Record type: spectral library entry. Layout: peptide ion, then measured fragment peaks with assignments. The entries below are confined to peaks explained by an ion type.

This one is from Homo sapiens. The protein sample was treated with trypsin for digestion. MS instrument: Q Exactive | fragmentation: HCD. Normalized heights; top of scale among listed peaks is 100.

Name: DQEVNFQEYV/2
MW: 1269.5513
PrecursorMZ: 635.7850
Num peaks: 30
101.071 3 Q immonium
102.055 8 E immonium
118.086 16 y1
120.081 33 F immonium
136.076 100 Y immonium
227.066 4 b2-17
240.098 2 int(QE-18)
244.093 20 b2
258.107 11 int(QE)
262.118 2 int(NF)
265.119 6 int(EY-28)
276.133 11 int(FQ)
281.150 36 y2
293.112 2 int(EY)
343.160 2 int(EVN)
356.109 2 b3-17
373.135 28 b3
390.177 5 int(NFQ)
421.174 3 int(QEY)
455.181 2 b4-17
472.204 14 b4
519.222 11 int(NFQE)
569.222 4 b5-17
586.244 11 b5
716.289 4 b6-17
733.310 13 b6
844.347 4 b7-17
861.372 5 b7
973.381 8 b8-17
990.408 13 b8
Probability: 0.99